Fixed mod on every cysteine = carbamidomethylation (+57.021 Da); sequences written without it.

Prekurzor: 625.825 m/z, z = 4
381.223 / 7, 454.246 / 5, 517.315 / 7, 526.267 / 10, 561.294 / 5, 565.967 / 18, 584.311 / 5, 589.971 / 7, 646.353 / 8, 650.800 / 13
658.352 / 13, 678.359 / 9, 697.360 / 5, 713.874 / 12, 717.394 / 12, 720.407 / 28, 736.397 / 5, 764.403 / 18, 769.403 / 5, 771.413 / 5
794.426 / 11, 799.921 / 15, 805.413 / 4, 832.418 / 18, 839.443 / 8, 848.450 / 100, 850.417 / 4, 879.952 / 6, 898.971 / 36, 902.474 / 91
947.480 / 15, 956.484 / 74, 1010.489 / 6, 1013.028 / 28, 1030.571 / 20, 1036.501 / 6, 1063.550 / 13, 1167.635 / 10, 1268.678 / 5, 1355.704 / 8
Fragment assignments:
- y5, 561.294
- y6, 658.352
- y7, 805.413
- y8, 902.474
- y9, 1030.571
- y10, 1167.635
- y10(2+), 584.311
- y11, 1268.678
- y12, 1355.704
- y12(2+), 678.359
- y13(2+), 713.874
- y14(2+), 764.403
- y15(2+), 799.921
- y16(2+), 848.450
- y17(2+), 898.971
- y18(2+), 956.484
- y19(2+), 1013.028
- y20(2+), 1063.550
- y16-H2O(2+), 839.443
- y18-H2O(2+), 947.480
- internal STHK, 454.246
Candidate: SVSTTLDTPATASTHKPFPAEVSR
Assignment confidence: 0.99
Formula: C108H174N30O38; Monoisotopic mass: 2499.2605 Da; Explained intensity: 73%; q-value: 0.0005; Termini: one end was not made by the enzyme; Stretches of unproven order: S1-T4, A20-R24

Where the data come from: The sample material stems from Arabidopsis thaliana. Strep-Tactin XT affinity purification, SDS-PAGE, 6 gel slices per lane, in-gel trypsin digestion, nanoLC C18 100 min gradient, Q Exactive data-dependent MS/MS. The protease used was trypsin. Instrument | Q Exactive.